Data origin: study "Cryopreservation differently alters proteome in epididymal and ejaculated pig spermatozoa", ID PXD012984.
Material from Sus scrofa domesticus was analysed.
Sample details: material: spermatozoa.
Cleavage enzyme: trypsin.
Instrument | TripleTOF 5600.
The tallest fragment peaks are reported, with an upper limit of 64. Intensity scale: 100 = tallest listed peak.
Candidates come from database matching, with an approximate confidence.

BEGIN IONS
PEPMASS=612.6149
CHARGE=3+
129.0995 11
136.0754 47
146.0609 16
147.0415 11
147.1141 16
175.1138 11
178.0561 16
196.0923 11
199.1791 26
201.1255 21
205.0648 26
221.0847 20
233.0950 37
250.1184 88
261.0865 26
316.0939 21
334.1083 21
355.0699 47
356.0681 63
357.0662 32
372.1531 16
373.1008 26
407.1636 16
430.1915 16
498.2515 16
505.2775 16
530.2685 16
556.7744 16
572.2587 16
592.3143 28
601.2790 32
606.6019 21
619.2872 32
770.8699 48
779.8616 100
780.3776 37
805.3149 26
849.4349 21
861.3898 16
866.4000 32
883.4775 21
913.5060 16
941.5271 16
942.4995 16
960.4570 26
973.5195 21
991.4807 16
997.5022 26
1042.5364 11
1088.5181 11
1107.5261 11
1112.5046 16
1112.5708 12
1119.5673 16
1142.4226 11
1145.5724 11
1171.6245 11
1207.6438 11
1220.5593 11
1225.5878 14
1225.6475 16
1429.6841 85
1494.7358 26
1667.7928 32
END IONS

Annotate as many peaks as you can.
y1 +K	147.11
y4 +QVM	505.28
y5 +S	592.31
y7 +YK	883.48
y8 +N	997.50
y9^2 +D	556.77
y10 +I	1225.65
y12 +GM[Oxidation]	1429.68
y13^2 +E	779.86
y14^2 +Y	861.39
b3 +NYE	407.16
y13-CH4SO	1494.74
y13-H2O^2	770.87
b2-NH3	261.09
a2	250.12
parent-H2O^3	606.60
internal EGM[Oxidation]-H2O	316.09
internal EGM[Oxidation]	334.11
imm. Y	136.08

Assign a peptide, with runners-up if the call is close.
NYEGM[Oxidation]IDNYKSQVMK [very high]